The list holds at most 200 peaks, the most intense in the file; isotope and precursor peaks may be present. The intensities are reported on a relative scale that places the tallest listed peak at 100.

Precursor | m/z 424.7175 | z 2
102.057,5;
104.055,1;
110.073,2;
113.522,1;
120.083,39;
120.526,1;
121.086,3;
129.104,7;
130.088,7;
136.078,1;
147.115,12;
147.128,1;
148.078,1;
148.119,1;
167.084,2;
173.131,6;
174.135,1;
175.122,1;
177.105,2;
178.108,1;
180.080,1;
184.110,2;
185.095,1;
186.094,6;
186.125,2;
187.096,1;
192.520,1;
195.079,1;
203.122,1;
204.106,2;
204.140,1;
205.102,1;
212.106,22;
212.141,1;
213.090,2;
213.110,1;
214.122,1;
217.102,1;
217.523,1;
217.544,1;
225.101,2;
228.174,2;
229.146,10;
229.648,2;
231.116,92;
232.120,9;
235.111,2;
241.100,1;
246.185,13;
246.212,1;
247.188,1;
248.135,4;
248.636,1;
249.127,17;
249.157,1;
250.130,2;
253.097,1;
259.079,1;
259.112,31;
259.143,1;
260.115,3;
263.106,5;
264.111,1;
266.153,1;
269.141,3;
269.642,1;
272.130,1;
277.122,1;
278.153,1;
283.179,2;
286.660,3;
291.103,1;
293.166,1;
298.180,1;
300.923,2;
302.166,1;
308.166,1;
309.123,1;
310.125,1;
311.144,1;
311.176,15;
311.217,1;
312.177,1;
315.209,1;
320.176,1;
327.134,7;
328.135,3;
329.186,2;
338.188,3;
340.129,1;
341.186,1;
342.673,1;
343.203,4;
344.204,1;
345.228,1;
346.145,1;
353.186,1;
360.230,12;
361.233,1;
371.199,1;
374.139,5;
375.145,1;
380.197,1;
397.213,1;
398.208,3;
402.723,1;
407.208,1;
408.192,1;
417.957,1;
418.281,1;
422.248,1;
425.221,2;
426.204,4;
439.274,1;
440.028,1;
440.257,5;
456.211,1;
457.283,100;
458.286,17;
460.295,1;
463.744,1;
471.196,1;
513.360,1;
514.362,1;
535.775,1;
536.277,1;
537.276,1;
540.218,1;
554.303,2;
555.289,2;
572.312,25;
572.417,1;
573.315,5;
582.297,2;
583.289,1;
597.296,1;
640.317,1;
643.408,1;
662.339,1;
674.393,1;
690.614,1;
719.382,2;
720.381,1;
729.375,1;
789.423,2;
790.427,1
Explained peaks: y1 147.115; y2 246.185; y3 360.230; y4 457.283; y4^2 229.146; y5 572.312; y5^2 286.660; y6 719.382; b2 277.122; y1-H2O 129.104; y1-NH3 130.088; y2-H2O 228.174; y3-NH3 343.203; y4-H2O 439.274; y4-NH3 440.257; y5-H2O 554.303; y5-NH3 555.289; b2-H2O 259.112; b3-H2O 374.139; b4-H2O 471.196; a1 102.057; a2 249.127; int. PN-CO 184.110; int. DP-CO 185.095; int. NV-CO 186.125; int. PN 212.106; int. DP 213.090; int. NV 214.122; int. FD-CO 235.111; int. FD 263.106; int. PNV 311.176; int. DPN 327.134; int. DPNV 426.204; imm F 120.083; imm F M+1 121.086; y1 M+1 148.119; int. PN M+1 213.110; y4^2 M+1 229.648; y2 M+1 247.188; a2 M+1 250.130; b2-H2O M+1 260.115; int. FD M+1 264.111; int. PNV M+1 312.177; int. DPN M+1 328.135; y3-NH3 M+1 344.204; y3 M+1 361.233; b3-H2O M+1 375.145; y4 M+1 458.286; y5 M+1 573.315; y6 M+1 720.381
Match: EFDPNVK
Est. probability: 0.99
Competing matches: n/a
Modified residues: none | Molecular formula: C38H57N9O13 | Calculated monoisotopic mass: 847.4076 Da | Mass error: +15.1 ppm | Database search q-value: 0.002 | From protein: Nitroreductase family protein (ydgI, A0A1D2KAH3) | Observed mass: 847.420 Da

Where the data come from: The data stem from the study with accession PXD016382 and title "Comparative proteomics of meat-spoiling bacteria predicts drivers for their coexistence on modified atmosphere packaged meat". Sample details: material: bacterial cells; medium: meat simulation medium; time: exponential growth phase. The protease here was trypsin. How were the spectra acquired? On Q Exactive HF-X, using HCD.